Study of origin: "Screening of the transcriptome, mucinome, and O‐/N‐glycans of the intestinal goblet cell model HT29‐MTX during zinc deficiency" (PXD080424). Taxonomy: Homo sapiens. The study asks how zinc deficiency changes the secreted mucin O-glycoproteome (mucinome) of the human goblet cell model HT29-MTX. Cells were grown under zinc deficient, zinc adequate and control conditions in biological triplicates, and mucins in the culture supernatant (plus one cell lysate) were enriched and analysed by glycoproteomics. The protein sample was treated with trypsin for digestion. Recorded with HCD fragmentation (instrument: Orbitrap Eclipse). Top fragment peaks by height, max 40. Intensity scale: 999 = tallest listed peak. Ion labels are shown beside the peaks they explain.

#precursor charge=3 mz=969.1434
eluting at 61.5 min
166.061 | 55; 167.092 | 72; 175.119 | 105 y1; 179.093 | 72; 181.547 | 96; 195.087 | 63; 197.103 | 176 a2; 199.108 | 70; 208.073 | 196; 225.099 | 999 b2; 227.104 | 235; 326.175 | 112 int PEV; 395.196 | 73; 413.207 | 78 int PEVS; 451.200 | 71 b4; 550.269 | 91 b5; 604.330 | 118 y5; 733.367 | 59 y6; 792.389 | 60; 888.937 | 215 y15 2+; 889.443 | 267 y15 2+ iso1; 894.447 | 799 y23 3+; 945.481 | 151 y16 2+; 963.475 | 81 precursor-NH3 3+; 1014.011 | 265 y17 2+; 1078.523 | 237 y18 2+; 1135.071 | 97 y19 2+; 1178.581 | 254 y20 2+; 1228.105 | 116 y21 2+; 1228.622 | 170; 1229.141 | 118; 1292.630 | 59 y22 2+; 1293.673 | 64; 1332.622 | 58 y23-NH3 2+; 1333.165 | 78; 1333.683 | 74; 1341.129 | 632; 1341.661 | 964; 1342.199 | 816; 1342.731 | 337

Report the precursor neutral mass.
Neutral mass: 2904.408 Da; formula: (m/z − 1.00728) × 3.

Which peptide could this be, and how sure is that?
SHPEVSIEHLGQVVQC[Carbamidomethyl]SREEGLVC[Carbamidomethyl]R
Probability correct: 99%